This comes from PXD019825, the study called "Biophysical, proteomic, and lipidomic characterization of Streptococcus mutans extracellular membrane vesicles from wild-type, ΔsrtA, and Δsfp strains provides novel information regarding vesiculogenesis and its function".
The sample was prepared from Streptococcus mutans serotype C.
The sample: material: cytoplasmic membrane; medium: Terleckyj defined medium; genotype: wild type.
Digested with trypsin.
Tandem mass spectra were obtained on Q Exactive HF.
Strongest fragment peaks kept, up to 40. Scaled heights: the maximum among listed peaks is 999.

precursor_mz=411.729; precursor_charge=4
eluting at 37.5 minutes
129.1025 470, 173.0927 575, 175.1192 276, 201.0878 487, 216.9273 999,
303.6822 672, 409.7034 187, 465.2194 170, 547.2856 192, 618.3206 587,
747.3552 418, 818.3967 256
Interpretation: IKIVTAAEAEAEKDR
Confidence: fairly high, 90%
Other possibilities: -
Calculated monoisotopic mass: 1642.8890 Da | Matched intensity: 39% | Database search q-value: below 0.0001 | From protein: SPFH domain-containing protein (IGS65_006640, A0AAX1K0Y4) | Species: Streptococcus mutans | Measured neutral mass: 1642.887 Da | Order not shown by the fragments: I1-E8, E12-D14
Annotation:
175.1192  y1
409.7034  y7(2+)
465.2194  y8-H2O(2+)
547.2856  y4
618.3206  y5
747.3552  y6
818.3967  y7